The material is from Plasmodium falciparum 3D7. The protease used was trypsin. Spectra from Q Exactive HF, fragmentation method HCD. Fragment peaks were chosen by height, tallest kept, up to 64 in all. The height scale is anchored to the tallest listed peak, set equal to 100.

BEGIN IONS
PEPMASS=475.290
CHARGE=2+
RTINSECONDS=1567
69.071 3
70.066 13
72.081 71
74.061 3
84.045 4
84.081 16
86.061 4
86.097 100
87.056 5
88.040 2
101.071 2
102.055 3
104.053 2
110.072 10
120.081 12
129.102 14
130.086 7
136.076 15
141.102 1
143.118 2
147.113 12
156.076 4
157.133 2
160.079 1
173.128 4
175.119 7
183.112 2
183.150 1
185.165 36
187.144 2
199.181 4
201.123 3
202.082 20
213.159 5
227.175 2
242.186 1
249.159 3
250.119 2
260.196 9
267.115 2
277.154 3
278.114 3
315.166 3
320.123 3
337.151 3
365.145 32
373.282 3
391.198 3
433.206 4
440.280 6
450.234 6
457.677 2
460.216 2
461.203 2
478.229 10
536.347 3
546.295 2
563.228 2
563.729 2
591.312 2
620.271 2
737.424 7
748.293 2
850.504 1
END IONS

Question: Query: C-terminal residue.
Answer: K (lysine).

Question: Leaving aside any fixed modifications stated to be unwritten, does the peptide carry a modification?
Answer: Nope.

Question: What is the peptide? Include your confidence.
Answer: VLSNYLIK
Estimated confidence: 0.99

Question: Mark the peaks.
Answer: y1 147.113, y2 260.196, y3 373.282, y4 536.347, y6 737.424, y7 850.504, b2 213.159, y1-H2O 129.102, y1-NH3 130.086, y2-H2O 242.186, a2 185.165, int LS-CO 173.128, int LS-H2O 183.112, int LI-CO 199.181, int LS 201.123, int SN 202.082, int LI 227.175, int YL-CO 249.159, int NY-CO 250.119, int YL 277.154, int NY 278.114, int LSN 315.166, int SNY 365.145, int NYL 391.198, int LSNY 478.229, V immonium 72.081, K-NH3 immonium 84.081, L/I immonium 86.097, N immonium 87.056, Y immonium 136.076

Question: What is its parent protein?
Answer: Uncharacterized protein (PF3D7_0412200, Q9U0G8), residues 276 to 283.

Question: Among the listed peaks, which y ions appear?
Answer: y1, y2, y3, y4, y6 and y7.

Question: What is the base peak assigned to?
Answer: m/z 86.097 is due to L/I immonium, that is, the immonium ion of leucine or isoleucine.